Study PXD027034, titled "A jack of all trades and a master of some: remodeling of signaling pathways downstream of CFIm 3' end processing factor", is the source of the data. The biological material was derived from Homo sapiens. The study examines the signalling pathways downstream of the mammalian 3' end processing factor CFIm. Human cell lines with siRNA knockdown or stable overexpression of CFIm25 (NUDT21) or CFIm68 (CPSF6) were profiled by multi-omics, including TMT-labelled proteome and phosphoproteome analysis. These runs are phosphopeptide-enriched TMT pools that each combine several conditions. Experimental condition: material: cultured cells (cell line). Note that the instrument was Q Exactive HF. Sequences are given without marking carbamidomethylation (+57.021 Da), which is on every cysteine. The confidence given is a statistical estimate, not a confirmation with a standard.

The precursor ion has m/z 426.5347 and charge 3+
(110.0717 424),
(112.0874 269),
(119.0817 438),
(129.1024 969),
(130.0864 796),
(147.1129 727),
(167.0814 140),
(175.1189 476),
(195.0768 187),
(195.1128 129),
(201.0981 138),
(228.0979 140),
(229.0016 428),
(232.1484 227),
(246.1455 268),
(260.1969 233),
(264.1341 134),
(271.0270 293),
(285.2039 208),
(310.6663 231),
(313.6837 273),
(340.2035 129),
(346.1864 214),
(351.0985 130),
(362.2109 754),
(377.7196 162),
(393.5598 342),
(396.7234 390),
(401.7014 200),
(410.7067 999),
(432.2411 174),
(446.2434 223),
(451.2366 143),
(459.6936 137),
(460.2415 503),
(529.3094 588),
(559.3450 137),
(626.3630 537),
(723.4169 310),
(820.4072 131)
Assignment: TQSAS[Phospho]PPPKER
Match confidence: 80%
Competing matches: T[Phospho]QSASPPPKER, probability 15%
Taxon: Homo sapiens
Measured neutral mass: 1276.582 Da
Assignments, assuming the first: 362.2109 -> y6++ | 529.3094 -> y4 | 626.3630 -> y5 | 175.1189 -> y1 | 396.7234 -> y7-H3PO4++ | 723.4169 -> y6 | 313.6837 -> y5++ | 112.0874 -> imm(R-NH3)